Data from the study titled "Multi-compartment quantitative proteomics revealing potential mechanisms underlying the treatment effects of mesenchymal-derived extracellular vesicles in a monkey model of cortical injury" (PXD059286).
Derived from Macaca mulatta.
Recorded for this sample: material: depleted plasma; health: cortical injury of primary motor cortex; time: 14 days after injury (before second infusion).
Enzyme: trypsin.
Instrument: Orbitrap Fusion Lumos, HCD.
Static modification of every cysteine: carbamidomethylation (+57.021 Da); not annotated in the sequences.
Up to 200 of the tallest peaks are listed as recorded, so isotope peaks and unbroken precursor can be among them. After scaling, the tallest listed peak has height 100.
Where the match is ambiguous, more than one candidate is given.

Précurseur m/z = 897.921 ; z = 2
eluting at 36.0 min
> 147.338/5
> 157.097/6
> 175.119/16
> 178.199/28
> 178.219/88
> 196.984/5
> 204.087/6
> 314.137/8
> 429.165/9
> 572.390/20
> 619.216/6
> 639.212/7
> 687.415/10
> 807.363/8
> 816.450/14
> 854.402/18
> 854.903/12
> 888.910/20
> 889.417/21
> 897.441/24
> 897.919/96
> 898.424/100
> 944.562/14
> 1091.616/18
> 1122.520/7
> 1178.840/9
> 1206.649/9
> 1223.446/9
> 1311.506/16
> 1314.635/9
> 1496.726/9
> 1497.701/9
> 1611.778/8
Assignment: SPEDCDFKEDGLVKR (prob. 0.99)
Formula: C75H119N21O28S
Monoisotopic mass: 1793.8254 Da
Intensity explained: 62%
Precursor neutral mass: 1793.827 Da
Stretches of unproven order: P2-E3, G11-K14
What each peak is: 175.119 is y1, 572.390 is y5, 687.415 is y6, 816.450 is y7, 944.562 is y8, 1091.616 is y9, 1206.649 is y10, 854.402 is y14^2, 314.137 is b3, 429.165 is b4, 1223.446 is b10, 157.097 is a2, 888.910 is p-H2O^2, 897.919 is p^2, 854.903 is y14^2+i, 889.417 is p-H2O^2+i, 898.424 is p^2+i